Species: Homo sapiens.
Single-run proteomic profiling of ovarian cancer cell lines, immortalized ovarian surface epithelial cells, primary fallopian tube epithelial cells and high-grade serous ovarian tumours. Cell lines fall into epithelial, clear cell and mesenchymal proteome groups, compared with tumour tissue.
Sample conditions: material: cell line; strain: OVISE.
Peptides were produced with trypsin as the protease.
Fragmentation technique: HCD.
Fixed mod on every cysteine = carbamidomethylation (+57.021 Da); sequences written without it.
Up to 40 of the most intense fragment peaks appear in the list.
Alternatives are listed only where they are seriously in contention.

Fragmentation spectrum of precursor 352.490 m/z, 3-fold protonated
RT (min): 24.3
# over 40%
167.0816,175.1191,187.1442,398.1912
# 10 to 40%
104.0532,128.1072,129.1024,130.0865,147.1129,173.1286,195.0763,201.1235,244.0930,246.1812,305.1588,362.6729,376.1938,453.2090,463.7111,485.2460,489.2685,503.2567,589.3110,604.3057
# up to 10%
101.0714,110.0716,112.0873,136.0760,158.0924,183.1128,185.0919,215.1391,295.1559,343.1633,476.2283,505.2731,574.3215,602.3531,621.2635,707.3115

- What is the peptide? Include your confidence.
  1) EMADRYDR 0.99

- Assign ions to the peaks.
  104.0532: Imm-M, 112.0873: Imm-R-17, 136.0760: Imm-Y, 158.0924: y1-17, 175.1191: y1, 305.1588: y4(2+), 362.6729: y5(2+), 398.1912: y6(2+), 453.2090: y3, 463.7111: y7(2+), 707.3115: y5-17

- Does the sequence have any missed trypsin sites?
  missed=1; after R5.

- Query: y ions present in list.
  y1, y3, y4, y5, y6 and y7.

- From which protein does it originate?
  CTP synthase 1 (CTPS1, P17812), residues 287 to 294.